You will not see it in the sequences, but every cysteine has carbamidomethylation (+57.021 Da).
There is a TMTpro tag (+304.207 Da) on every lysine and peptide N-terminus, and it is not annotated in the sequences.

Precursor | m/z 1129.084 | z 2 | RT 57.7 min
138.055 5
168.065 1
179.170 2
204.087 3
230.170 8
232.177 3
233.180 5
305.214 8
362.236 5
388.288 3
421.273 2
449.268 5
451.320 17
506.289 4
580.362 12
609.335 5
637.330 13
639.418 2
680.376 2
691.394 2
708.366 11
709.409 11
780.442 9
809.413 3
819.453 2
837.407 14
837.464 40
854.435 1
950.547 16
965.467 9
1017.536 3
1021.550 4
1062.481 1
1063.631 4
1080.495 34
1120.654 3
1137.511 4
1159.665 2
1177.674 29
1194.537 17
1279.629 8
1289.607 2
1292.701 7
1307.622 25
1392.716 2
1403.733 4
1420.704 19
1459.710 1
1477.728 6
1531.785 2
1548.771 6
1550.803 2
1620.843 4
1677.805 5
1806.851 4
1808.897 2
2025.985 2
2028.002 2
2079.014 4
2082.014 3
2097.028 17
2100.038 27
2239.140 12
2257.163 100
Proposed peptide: GSGMAEQDGGLIGAEEK
Confidence in the match: 99%
Molecular formula: C82[13C]14H159N21[15N]4O34S
Explained intensity: 81%
Cleavages seen: 16 of 16
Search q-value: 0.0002
Protein match: Amyloid beta precursor like protein 2 (Aplp2, P15943)
Residues: 627-643
Species: Rattus norvegicus
Precursor neutral mass: 2256.153 Da
What each peak is: prec+ at 2257.163, y_5+ at 837.464, b_8+ at 1080.495, y_9+ at 1177.674, b_11+ at 1307.622, b_12+ at 1420.704, y_1+ at 451.320, b_10+ at 1194.537, y_6+ at 950.547, b_6+ at 837.407, b_4+ at 637.330, y_2+ at 580.362, b_5+ at 708.366, y_3+ at 709.409, b_7+ at 965.467, y_4+ at 780.442, a_11+ at 1279.629, whole tag at 305.214, y_10+ at 1292.701, b_13+ at 1477.728, b_14+ at 1548.771, b_2+ at 449.268, b_1+ at 362.236, b_15+ at 1677.805, a_4+ at 609.335, b_3+ at 506.289, b_9+ at 1137.511, y_7+ at 1063.631, y_11-NH3+ at 1403.733, y_13+ at 1620.843, b_16+ at 1806.851, a_6+ at 809.413, y_8+ at 1120.654, y_15+ at 1808.897, y_5-H2O+ at 819.453, y_12-H2O+ at 1531.785, a_12+ at 1392.716, y_9-H2O+ at 1159.665, y_3-H2O+ at 691.394, b_11-H2O+ at 1289.607, a_5+ at 680.376, a_2+ at 421.273, b_13-H2O+ at 1459.710, b_8-H2O+ at 1062.481

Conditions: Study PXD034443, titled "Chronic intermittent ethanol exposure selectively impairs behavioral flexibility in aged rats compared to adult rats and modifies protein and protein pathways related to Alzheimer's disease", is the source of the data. Sample from Rattus norvegicus. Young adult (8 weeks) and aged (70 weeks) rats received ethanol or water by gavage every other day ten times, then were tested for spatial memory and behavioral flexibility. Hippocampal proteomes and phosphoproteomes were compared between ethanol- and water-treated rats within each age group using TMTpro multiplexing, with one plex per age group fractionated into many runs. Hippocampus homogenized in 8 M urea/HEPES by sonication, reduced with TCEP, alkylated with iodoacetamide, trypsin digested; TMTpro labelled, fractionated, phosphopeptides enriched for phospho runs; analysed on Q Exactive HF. Sample details: material: hippocampus; time: aged (70 weeks old at start); tmt mix: ethanol gavage and water gavage rats; fraction: 14. The protease used was trypsin. For these measurements the instrument was Q Exactive HF.